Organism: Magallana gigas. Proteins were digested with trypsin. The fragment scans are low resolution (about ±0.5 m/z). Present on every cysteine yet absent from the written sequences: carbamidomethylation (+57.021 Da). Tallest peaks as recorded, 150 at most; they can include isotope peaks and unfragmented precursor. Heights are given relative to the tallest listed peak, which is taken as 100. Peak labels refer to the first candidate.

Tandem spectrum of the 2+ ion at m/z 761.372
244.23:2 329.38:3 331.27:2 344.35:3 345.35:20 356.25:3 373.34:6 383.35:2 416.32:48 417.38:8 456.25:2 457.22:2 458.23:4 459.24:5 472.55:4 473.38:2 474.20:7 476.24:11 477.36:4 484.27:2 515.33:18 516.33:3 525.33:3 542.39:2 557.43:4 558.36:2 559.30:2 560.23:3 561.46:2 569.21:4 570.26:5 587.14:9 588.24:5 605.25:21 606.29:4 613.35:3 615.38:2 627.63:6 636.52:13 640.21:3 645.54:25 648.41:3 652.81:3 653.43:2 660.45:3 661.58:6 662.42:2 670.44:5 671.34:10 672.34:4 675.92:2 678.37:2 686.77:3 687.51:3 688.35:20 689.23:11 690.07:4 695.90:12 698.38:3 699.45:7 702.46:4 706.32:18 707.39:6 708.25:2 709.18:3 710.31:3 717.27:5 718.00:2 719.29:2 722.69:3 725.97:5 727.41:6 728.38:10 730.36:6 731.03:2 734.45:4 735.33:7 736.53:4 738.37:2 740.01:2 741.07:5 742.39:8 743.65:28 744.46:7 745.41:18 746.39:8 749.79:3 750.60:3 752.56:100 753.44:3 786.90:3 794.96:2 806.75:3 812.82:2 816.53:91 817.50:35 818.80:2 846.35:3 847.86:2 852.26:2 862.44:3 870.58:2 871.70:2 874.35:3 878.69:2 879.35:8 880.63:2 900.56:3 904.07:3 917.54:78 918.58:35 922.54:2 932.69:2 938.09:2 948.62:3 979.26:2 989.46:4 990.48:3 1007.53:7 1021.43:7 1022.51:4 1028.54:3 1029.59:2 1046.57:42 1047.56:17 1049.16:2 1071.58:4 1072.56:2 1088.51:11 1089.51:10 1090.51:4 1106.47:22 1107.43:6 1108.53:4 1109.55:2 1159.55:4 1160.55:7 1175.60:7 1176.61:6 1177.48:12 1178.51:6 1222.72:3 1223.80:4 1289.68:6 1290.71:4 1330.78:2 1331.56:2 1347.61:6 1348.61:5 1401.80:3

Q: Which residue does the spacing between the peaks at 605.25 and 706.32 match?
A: The interval measures 101.07 and matches threonine (T), residue mass 101.05.

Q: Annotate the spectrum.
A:
345.35,y3
416.32,y4
515.33,y5
816.53,y8
917.54,y9
1046.57,y10
1175.60,y11
1289.68,y12
645.54,y12^2+
695.90,y13^2+
476.24,b4
605.25,b5
706.32,b6
1007.53,b9
1106.47,b10
1177.48,b11
1347.61,b13
742.39,y7-NH3
900.56,y9-NH3
1028.54,y10-H2O
636.52,y12-H2O^2+
458.23,b4-H2O
587.14,b5-H2O
688.35,b6-H2O
745.41,b7-H2O
989.46,b9-H2O
1088.51,b10-H2O
1159.55,b11-H2O
1160.55,b11-NH3
752.56,precursor-H2O^2+
417.38,y4 M+1
477.36,b4 M+1
516.33,y5 M+1
606.29,b5 M+1
707.39,b6 M+1
817.50,y8 M+1
918.58,y9 M+1
1047.56,y10 M+1
1107.43,b10 M+1
1176.61,y11 M+1
1178.51,b11 M+1
1290.71,y12 M+1
1348.61,b13 M+1

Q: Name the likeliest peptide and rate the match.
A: MTNEETGPFVAGLR
Estimated confidence: 99%
Alternatives: none close